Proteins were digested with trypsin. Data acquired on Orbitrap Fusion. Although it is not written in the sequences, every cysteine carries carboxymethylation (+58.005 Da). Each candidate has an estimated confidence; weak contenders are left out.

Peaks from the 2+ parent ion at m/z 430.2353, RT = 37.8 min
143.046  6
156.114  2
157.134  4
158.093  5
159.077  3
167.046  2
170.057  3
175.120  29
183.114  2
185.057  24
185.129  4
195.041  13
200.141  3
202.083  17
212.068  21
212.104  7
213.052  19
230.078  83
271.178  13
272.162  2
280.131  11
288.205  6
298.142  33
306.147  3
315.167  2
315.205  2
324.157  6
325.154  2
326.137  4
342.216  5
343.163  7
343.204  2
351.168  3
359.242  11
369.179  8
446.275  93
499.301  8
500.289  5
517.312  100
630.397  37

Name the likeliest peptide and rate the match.
DNLASALR
Certainty: almost certain, 99%

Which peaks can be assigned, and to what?
157.13: int(LA-CO)
158.09: y1-NH3
159.08: int(AS)
175.12: y1
185.13: int(LA)
202.08: a2
212.07: b2-H2O
213.05: b2-NH3
230.08: b2
271.18: y2-NH3
272.16: int(LAS)
288.21: y2
315.17: a3
325.15: b3-H2O
326.14: b3-NH3
342.22: y3-NH3
343.16: b3
359.24: y3
446.28: y4
499.30: y5-H2O
500.29: y5-NH3
517.31: y5
630.40: y6

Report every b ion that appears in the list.
b2 and b3.

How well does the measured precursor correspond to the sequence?
Error in ppm: +0.1 (calculated m/z 430.2352).